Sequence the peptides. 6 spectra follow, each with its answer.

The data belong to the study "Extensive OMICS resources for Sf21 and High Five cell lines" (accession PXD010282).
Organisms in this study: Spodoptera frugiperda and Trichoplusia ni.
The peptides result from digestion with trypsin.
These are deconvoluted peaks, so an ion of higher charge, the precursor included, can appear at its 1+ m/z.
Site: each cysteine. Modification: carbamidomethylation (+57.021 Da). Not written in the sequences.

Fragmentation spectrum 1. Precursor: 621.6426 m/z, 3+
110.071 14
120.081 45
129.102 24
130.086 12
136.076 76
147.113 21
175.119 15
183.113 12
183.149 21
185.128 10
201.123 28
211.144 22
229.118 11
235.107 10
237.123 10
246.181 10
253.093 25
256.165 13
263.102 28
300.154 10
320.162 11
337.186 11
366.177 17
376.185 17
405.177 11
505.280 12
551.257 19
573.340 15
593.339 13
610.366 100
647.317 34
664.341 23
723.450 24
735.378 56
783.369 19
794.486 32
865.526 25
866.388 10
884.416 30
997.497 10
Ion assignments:
136.08  Imm-Y
735.38  b7
647.32  b6-17
884.42  y7
253.09  b2
129.10  y1-18
664.34  b6
147.11  y1
551.26  b5
783.37  y6
366.18  b3
110.07  Imm-H
505.28  y4
130.09  y1-17
185.13  internal LA
997.50  y8
246.18  y2
Sequence: DHLQGLAMLTYDCVVK (99%)
Precursor error: -0.4 ppm
Share of listed intensity explained: 46%
Observed mass: 1861.906 Da
Order not shown by the fragments: D1-H2, Q4-G5, Y11-D12, C13-V14

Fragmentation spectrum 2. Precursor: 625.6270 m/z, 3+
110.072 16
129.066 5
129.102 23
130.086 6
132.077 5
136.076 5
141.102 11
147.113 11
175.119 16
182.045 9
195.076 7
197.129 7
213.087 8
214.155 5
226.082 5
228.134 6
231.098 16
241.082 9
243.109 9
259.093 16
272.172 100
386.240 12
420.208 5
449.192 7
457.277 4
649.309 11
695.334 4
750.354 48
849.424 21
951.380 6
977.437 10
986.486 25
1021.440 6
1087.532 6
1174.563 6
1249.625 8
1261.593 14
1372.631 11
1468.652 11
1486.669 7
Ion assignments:
750.35  y6
986.49  y8
849.42  y7
175.12  y1
110.07  Imm-H
231.10  a2
259.09  b2
1261.59  y11
1372.63  y12-17
649.31  y5
241.08  b2-18
243.11  internal NQ
1486.67  y13-17
449.19  y3
1087.53  y9
1174.56  y10
228.13  internal IN
695.33  y12(2+)
Sequence: EEINQSSTHVTSLNCR (99%)
Precursor error: +0.2 ppm
Share of listed intensity explained: 48%
Observed mass: 1873.859 Da
Order not shown by the fragments: I3-N4, S12-L13, N14-C15

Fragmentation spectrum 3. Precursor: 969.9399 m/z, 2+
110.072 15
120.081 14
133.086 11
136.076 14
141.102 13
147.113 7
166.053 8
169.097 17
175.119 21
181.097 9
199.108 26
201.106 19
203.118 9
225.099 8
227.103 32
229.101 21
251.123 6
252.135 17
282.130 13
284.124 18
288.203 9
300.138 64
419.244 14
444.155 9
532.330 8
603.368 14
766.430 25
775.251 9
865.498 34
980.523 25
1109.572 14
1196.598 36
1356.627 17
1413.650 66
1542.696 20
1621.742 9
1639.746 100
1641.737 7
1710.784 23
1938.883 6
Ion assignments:
1639.75  y14
1413.65  y12
300.14  b3
1196.60  y10
865.50  y7
227.10  internal PE
199.11  internal PE-28
980.52  y8
766.43  y6
1710.78  y15
175.12  y1
229.10  b2
1542.70  y13
201.11  a2
284.12  internal PEG
1356.63  y11
169.10  internal PA
419.24  y3
1109.57  y9
603.37  y5
136.08  Imm-Y
141.10  internal PA-28
282.13  b3-18
288.20  y2
444.16  internal PEGC
1621.74  y14-18
532.33  y4
1938.88  precursor
Sequence: MPAPEGCSEDVYALMLR (99%)
Precursor error: -1.7 ppm
Share of listed intensity explained: 85%
Observed mass: 1937.865 Da
Order not shown by the fragments: M1-P2

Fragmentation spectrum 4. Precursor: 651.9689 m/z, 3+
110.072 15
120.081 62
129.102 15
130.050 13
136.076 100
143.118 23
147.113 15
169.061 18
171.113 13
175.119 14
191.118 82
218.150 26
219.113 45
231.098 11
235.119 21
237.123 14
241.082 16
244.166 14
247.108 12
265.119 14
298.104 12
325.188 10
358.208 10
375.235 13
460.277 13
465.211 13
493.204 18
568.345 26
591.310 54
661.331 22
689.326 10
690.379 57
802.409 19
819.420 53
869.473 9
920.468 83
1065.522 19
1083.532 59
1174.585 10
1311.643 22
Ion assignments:
218.15  y2
1311.64  y11
169.06  b2-18
129.10  y1-18
147.11  y1
110.07  Imm-H
460.28  y4
298.10  b3-18
1174.59  y10
Sequence: EGEETPHEEIDEVLEAK (90%)
Precursor error: -0.1 ppm
Share of listed intensity explained: 14%
Observed mass: 1952.885 Da
Order not shown by the fragments: E1-P6, E8-V13, L14-E15

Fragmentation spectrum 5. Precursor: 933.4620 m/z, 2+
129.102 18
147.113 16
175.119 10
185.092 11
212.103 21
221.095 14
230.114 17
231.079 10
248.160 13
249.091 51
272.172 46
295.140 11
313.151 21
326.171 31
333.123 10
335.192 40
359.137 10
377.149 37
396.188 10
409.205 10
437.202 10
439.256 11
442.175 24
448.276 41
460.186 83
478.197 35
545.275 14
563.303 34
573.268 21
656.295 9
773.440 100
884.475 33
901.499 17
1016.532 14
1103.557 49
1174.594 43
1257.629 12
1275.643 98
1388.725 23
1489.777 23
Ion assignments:
773.44  y7
1275.64  y12
460.19  b4-18
249.09  b2
1103.56  y10
1174.59  y11
448.28  y4
335.19  y3
377.15  b3
478.20  b4
563.30  y5
884.48  y8-17
326.17  internal PLD
1489.78  y14
1388.73  y13
313.15  b3-64
573.27  b5-18
212.10  internal TQ-18
129.10  y1-18
230.11  internal TQ
901.50  y8
147.11  y1
1016.53  y9
221.10  a2
248.16  y2
1257.63  y12-18
185.09  b2-64
439.26  internal PLDL
359.14  b3-18
231.08  b2-18
Sequence: M[+15.9949]TQTITASDQPLDLSTK (99%)
Precursor error: +0.3 ppm
Share of listed intensity explained: 86%
Observed mass: 1864.909 Da
Order not shown by the fragments: M1-T2, P11-L12

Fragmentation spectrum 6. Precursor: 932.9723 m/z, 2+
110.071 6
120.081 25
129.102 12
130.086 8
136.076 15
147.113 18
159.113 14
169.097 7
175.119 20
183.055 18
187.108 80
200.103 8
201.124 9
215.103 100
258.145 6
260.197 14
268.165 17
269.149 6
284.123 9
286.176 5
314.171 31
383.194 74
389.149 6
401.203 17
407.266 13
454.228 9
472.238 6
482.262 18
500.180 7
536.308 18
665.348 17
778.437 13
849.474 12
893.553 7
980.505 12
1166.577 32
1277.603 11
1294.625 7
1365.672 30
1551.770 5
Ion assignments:
215.10  b2
187.11  a2
383.19  b4-18
1166.58  y10
314.17  b3
1365.67  y12
120.08  Imm-F
147.11  y1
482.26  b5-18
536.31  y4
401.20  b4
665.35  y5
260.20  y2
778.44  y6
407.27  y3
980.51  y8
849.47  y7
129.10  y1-18
1277.60  y11-17
130.09  y1-17
200.10  internal AQ
1294.63  y11
258.15  internal SVA
389.15  internal GEMA
286.18  a3
1551.77  y14
Sequence: DVVSVAQGEMALEEFLK (99%)
Precursor error: +0.7 ppm
Share of listed intensity explained: 80%
Observed mass: 1863.930 Da
Order not shown by the fragments: D1-V2, G8-E9